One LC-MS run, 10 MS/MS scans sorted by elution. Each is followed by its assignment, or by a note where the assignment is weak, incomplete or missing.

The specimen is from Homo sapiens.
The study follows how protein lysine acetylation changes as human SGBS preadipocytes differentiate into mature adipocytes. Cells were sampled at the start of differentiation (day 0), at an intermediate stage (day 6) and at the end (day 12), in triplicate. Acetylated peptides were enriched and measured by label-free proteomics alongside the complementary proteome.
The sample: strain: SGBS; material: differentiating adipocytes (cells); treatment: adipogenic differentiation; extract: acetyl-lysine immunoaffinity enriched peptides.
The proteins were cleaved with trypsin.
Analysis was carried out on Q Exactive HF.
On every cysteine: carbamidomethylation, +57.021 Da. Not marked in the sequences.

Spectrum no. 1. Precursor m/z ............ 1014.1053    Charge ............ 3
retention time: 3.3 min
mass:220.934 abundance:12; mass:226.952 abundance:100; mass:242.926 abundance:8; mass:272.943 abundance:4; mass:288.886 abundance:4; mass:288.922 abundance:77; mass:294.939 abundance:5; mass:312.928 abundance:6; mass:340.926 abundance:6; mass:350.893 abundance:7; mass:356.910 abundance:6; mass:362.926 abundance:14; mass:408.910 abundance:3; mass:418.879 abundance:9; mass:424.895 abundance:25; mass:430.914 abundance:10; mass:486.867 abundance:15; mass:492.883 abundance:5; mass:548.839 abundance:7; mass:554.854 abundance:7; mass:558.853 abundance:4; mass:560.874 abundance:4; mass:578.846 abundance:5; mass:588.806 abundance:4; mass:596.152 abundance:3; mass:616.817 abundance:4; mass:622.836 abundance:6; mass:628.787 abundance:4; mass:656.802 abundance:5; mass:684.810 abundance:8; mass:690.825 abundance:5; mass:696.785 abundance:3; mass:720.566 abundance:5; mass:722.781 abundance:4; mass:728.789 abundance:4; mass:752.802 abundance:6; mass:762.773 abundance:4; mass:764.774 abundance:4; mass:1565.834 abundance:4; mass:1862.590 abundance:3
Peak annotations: none
Putative peptide: no reliable match

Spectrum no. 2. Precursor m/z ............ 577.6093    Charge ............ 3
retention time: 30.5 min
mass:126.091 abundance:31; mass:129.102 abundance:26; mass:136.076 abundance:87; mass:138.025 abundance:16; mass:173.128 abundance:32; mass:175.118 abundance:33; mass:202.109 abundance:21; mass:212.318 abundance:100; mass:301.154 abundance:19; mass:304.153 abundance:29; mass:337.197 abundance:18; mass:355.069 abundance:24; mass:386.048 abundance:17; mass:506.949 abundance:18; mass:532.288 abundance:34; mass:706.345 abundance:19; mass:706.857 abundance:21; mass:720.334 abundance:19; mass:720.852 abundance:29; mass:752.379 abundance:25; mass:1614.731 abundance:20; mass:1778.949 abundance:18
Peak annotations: none
Putative peptide: no reliable match

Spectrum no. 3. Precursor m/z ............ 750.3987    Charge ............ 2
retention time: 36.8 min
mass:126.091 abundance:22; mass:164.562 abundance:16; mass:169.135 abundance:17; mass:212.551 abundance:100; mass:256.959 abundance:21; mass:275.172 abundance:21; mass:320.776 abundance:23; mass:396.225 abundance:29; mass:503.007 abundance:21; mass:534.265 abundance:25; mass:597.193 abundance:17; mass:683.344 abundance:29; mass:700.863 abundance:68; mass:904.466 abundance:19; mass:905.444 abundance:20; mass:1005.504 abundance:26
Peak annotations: 126.091 [Imm-K(ac)-NH3] | 169.135 [a2] | 275.172 [y2] | 396.225 [int(PQK(+42.01))] | 534.265 [y4] | 700.863 [y11++] | 904.466 [y7] | 1005.504 [y8]
Putative peptide: VPQK(+42.01)TIQEMQQK
P(correct): 0.90
Modifications: acetylation on K4 | Stretches of unproven order: P2-K4, I6-E8, M9-Q10, Q11-K12

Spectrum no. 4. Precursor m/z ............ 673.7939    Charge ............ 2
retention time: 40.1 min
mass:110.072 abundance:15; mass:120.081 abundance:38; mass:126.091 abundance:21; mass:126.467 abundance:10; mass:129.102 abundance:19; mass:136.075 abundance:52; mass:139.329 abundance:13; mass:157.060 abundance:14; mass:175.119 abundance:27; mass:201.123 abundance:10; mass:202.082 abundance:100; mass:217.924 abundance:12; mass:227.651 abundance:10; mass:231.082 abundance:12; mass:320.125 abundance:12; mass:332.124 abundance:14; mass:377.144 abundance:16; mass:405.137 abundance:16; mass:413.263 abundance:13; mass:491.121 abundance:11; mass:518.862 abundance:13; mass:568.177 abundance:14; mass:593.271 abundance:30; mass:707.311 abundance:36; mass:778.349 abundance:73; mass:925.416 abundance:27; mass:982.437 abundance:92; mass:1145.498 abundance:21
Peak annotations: 120.081 [Imm-F] | 136.075 [Imm-Y] | 175.119 [y1] | 202.082 [b2] | 982.437 [y7] | 1145.498 [y8]
Putative peptide: NSYEREMFDR
P(correct): 0.30

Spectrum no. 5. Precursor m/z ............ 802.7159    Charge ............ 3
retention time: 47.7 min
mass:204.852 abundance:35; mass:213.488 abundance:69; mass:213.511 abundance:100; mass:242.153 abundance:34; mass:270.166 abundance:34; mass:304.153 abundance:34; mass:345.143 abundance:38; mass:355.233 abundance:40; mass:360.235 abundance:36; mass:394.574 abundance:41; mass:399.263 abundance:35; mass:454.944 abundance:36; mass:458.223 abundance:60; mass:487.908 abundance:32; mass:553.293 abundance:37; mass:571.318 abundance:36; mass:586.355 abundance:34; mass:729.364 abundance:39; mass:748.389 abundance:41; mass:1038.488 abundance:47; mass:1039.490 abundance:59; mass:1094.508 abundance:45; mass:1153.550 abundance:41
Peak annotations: none
Putative peptide: no confident match

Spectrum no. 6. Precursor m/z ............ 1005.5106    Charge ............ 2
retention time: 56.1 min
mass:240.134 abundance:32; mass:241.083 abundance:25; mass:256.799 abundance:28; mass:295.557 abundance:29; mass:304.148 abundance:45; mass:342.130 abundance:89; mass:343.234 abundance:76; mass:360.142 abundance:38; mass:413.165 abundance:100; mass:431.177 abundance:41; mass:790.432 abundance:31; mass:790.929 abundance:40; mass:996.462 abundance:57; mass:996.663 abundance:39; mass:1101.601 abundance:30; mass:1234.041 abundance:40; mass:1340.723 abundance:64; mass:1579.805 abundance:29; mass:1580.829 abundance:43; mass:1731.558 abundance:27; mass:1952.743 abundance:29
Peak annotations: none
Putative peptide: no peptide assigned

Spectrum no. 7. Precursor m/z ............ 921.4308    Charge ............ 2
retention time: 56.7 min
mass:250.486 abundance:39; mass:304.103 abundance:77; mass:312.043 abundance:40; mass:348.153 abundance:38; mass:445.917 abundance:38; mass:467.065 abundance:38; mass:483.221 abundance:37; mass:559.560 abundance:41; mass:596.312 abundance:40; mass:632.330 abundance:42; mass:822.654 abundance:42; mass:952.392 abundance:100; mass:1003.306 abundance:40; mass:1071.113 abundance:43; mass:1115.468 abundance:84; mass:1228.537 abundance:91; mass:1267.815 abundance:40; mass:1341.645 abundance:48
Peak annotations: 483.221 [b5-H2O] | 596.312 [b6-H2O] | 952.392 [y8] | 1115.468 [y9] | 1228.537 [y10] | 1341.645 [y11]
Putative peptide: TGDGK(+42.01)ILYSQCGDVMR
P(correct): 0.75
Not ruled out: (+42.01)-TGDGKILYSQCGDVMR, probability 0.10

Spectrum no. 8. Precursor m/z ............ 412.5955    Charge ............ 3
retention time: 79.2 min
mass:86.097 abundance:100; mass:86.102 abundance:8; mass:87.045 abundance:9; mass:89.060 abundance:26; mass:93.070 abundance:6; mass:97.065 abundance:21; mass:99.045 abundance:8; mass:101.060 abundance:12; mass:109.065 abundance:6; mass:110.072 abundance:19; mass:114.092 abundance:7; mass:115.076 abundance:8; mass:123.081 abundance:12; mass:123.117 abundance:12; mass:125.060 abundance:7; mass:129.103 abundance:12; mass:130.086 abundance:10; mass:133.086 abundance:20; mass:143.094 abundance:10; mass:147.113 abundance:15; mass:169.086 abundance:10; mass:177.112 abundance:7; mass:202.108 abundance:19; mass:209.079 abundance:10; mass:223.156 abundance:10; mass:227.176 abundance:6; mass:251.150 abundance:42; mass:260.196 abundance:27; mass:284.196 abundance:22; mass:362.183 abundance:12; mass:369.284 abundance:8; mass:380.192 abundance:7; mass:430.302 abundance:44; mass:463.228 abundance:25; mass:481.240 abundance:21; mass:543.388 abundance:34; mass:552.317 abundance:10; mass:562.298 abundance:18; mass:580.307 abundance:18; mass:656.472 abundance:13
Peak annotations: none
Putative peptide: unknown

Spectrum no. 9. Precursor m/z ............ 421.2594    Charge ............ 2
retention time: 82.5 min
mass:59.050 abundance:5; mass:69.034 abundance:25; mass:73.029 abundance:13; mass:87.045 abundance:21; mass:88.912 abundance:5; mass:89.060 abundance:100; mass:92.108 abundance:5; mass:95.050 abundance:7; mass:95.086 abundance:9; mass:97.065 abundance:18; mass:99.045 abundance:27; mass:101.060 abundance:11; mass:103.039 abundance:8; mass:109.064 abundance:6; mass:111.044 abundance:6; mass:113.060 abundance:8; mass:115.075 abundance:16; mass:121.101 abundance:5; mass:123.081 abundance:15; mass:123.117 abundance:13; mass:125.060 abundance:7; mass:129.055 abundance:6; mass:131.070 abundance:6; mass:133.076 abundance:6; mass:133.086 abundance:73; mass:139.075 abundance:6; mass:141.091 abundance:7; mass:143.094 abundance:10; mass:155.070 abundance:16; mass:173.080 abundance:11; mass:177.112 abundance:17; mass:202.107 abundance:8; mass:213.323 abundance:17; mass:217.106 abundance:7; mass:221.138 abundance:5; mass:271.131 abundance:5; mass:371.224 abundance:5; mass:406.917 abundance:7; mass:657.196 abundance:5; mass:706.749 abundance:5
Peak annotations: none
Putative peptide: unidentified

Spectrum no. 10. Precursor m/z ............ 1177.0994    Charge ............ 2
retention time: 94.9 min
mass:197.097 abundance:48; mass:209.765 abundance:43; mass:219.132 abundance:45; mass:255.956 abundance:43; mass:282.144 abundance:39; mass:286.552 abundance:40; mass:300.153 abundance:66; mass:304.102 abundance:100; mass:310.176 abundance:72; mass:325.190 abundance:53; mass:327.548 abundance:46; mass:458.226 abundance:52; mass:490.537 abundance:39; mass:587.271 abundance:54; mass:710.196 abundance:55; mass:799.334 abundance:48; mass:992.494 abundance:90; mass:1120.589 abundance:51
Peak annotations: 310.176 [y2] | 458.226 [b4] | 587.271 [b5] | 992.494 [y8] | 1120.589 [y9]
Putative peptide: SAEK(+42.01)EISLWFKPEELVDYK
P(correct): 0.90
Modifications: acetylation on K4 | Stretches of unproven order: S1-K4, I6-F10, P12-D17, Y18-K19